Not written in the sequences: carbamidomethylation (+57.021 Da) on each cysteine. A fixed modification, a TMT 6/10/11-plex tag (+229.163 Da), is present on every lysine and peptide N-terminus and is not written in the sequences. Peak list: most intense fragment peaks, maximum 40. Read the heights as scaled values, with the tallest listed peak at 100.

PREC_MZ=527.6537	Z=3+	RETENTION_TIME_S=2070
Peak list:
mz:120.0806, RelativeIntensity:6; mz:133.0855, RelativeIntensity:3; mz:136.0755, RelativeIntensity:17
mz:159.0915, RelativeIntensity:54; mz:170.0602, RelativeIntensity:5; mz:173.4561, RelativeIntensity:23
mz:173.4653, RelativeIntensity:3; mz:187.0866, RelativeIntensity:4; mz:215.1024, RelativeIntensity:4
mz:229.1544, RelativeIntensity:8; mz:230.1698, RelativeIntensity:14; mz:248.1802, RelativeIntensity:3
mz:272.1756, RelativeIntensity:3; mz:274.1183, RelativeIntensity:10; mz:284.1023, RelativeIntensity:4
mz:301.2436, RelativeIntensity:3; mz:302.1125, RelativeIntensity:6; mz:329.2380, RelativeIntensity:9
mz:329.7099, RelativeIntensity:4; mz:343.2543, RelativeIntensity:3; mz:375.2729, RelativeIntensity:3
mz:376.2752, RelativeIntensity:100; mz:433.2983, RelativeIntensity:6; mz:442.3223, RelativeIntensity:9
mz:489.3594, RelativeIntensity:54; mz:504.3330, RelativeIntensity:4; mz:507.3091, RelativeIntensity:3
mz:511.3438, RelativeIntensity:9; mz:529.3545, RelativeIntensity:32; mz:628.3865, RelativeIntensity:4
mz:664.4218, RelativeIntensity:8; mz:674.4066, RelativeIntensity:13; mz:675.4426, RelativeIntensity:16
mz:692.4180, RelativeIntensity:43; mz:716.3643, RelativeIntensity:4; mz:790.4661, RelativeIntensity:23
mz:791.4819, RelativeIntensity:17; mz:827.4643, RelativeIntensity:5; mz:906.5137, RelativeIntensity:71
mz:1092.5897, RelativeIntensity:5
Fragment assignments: y1 +K at 376.2752, y2 +I at 489.3594, y3 +W at 675.4426, y4 +D at 790.4661, b1 +V at 329.2380, b2 +L at 442.3223, b3 +S at 529.3545, b4 +Y at 692.4180, b5 +V at 791.4819, b6 +D at 906.5137, b7 +W at 1092.5897, y3-NH3(2+) at 329.7099, b3-H2O at 511.3438, b4-H2O at 674.4066, a1 at 301.2436, a4 at 664.4218, internal VD at 215.1024, internal DW-CO at 274.1183, internal DW at 302.1125, imm Y at 136.0755, imm W at 159.0915, whole tag at 230.1698
Proposed peptides: {"VLSYVDWIK": "99%"}
Mods: only the fixed ones
Elemental formula: C71[13C]8H123N13[15N]2O18
Intensity explained: 85%
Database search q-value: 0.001
Protein match: Complement C1r subcomponent-like protein (C1RL, Q9NZP8)
Position in protein: 472-480
Species: Homo sapiens

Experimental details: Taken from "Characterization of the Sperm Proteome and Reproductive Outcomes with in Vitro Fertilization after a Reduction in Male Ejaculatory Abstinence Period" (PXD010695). Sample organism: Homo sapiens. Protein digestion was performed with trypsin. Run on Orbitrap Fusion, fragmented with HCD.